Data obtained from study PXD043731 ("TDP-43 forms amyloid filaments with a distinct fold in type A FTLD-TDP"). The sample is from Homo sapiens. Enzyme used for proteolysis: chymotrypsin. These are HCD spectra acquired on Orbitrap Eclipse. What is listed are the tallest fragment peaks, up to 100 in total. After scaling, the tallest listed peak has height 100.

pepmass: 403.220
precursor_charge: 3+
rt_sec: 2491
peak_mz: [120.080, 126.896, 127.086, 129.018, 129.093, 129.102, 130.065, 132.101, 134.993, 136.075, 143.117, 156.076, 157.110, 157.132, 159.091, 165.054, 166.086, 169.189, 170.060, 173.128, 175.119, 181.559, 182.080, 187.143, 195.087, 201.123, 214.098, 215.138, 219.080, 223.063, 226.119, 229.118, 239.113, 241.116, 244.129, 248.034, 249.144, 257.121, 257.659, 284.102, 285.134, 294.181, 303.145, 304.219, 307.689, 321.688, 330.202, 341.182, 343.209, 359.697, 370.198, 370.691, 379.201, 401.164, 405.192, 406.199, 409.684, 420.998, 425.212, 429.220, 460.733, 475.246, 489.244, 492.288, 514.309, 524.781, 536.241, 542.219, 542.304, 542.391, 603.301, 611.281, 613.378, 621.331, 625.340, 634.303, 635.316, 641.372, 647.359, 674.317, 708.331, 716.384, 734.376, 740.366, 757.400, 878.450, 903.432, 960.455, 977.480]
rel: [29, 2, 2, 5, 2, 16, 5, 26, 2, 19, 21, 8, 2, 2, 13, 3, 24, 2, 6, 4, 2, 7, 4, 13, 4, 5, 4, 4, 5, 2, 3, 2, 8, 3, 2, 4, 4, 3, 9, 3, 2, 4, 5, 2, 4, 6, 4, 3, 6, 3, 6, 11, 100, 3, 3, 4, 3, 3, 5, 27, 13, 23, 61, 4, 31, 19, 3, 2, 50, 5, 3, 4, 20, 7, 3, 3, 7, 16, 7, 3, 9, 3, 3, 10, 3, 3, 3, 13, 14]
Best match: RRLSEDYGVL, probability 0.99
PTMs: none | Molecular formula: C52H86N16O17 | Share of listed intensity explained: 35% | Backbone bonds with an ion: 6 of 9 | From protein: Peroxiredoxin-2 (PRDX2, P32119) | Protein positions: 109-118 | Organism: Homo sapiens | Measured neutral mass: 1206.638 Da | Order not fixed by the main ion series: L3-E5
Fragment annotation: 379.20 b6²⁺, 489.24 b8²⁺, 132.10 y1, 136.08 immonium Y, 977.48 b8, 460.73 b7²⁺, 960.46 b8-NH3, 370.69 b6-NH3²⁺, 740.37 b6-NH3, 370.20 b6-H2O²⁺, 321.69 b5²⁺, 757.40 b6, 903.43 b7-NH3, 625.34 b5-NH3, 157.11 b2²⁺